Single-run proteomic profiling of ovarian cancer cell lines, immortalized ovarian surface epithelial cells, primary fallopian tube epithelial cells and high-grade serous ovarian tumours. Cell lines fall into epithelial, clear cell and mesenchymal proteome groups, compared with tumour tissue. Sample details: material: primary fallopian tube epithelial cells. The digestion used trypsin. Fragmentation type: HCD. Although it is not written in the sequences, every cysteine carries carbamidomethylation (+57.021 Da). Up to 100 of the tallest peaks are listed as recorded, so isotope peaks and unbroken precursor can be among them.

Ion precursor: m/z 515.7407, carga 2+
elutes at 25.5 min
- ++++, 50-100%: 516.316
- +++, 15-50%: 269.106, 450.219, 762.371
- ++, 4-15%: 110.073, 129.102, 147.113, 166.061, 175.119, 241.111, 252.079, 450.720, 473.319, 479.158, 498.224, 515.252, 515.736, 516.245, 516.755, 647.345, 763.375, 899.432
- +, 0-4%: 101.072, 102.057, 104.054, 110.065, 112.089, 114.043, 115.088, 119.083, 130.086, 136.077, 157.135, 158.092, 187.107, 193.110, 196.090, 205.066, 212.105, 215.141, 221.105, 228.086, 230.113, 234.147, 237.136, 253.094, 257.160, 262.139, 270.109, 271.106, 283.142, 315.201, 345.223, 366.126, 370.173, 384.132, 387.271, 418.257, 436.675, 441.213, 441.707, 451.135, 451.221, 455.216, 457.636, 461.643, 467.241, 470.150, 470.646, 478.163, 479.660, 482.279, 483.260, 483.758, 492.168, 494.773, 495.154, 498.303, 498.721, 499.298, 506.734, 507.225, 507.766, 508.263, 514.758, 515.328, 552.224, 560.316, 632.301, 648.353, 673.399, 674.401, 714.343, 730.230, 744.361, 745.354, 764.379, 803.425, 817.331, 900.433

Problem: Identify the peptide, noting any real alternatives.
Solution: MHDSNTGIR
Certainty: 0.99

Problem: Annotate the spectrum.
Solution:
mz,ion
104.054,imm. M
110.073,imm. H
158.092,y1-NH3
175.119,y1
241.111,a2
253.094,HD internal
269.106,b2
270.109,b2 13C
345.223,y3
366.126,b3-H2O
384.132,b3
441.213,y8-H2O^2+
441.707,y8-NH3^2+
450.219,y8^2+
450.720,y8^2+ 13C
451.221,y8^2+ 13C2
506.734,p-H2O^2+
507.225,p-NH3^2+
515.736,p^2+
560.316,y5
647.345,y6
648.353,y6 13C
744.361,y7-H2O
762.371,y7
763.375,y7 13C
764.379,y7 13C2
899.432,y8
900.433,y8 13C

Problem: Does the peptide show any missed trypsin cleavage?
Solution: No missed sites.

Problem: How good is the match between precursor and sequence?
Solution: The mass error is +0.6 ppm, as the calculated m/z is 515.7404.